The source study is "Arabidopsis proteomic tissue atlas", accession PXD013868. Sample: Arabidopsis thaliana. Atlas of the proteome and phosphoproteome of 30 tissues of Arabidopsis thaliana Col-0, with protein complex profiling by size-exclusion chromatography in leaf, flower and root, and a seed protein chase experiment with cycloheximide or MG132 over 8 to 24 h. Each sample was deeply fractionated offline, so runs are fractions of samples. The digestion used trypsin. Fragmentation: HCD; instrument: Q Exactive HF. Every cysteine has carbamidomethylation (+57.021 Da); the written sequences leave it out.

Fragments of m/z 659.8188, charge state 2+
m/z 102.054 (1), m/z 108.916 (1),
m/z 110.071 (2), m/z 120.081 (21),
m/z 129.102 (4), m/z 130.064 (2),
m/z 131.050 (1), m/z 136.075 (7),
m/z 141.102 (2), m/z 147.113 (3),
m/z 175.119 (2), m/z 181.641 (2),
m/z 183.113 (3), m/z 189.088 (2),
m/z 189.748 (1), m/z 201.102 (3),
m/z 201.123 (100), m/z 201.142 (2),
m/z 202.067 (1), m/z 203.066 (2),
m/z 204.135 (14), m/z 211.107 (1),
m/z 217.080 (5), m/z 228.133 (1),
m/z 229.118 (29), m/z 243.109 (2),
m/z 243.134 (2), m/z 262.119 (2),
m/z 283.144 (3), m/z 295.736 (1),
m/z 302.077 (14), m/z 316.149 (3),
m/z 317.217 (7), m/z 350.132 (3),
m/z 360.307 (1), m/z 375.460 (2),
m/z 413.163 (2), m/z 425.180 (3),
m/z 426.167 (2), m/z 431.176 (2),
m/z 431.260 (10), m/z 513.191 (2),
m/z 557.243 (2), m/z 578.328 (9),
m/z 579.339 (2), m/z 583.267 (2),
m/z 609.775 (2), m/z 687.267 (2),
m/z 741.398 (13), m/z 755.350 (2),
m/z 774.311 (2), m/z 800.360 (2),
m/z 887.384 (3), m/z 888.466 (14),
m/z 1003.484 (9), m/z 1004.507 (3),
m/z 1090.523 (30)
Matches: {"DLSDFYFNIGK": "99%"}
Modifications: none | Calculated monoisotopic mass: 1317.6241 Da | Error: -0.8 ppm | Share of listed intensity explained: 79% | Neutral mass: 1317.623 Da | Order taken from the database: D1-L2
Peaks accounted for: 120.081 is F immonium; 129.102 is y1-H2O; 136.075 is Y immonium; 147.113 is y1; 201.123 is a2; 203.066 is internal-SD; 204.135 is y2; 211.107 is b2-H2O; 228.133 is internal-NI; 229.118 is b2; 262.119 is internal-FN; 316.149 is b3; 317.217 is y3; 350.132 is internal-SDF; 413.163 is b4-H2O; 425.180 is internal-YFN; 426.167 is internal-DFY; 431.176 is b4; 431.260 is y4; 578.328 is y5; 741.398 is y6; 888.466 is y7; 1003.484 is y8; 1090.523 is y9